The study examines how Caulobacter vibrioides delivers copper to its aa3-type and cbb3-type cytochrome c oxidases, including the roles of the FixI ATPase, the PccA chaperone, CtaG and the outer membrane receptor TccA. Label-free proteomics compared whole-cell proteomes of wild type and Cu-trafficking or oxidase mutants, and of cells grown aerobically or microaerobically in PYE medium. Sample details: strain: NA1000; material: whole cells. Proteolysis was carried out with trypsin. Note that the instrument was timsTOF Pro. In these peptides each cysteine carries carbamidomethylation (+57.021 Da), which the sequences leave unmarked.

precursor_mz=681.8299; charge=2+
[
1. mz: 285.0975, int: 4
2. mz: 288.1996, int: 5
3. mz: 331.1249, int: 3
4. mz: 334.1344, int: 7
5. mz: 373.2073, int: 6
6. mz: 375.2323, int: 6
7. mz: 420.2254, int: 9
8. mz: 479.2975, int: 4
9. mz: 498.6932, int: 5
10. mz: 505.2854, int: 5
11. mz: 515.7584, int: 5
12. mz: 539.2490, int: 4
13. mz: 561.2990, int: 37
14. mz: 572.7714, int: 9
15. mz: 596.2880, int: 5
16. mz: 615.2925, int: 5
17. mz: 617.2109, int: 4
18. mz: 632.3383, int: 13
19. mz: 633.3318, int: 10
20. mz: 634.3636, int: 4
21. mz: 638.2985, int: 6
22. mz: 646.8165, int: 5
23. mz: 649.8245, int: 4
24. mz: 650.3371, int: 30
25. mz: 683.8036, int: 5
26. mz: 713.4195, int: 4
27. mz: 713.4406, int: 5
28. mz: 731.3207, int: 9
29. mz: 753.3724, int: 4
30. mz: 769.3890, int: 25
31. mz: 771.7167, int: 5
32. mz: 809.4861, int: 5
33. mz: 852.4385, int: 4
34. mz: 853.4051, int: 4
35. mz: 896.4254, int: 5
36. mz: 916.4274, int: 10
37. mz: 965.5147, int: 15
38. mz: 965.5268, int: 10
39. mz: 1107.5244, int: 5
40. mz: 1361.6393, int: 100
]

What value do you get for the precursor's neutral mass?
1361.645 Da, i.e. (m/z − 1.00728) × 2.

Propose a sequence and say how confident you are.
  AFDLM[+15.9949]HAGESIR (confidence 99%)

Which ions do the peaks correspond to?
y5	561.2990
y7	769.3890
y9-CH4SO	965.5147
y6	632.3383
y8	916.4274
y10²⁺	572.7714
b6	731.3207
b3	334.1344
y3	375.2323
y2	288.1996
parent-CH4SO²⁺	649.8245

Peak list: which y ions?
y2, y3, y5, y6, y7, y8 and y10.

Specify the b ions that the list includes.
b3 and b6.

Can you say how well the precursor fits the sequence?
Theory gives m/z 681.8272; the error is then +4.0 ppm.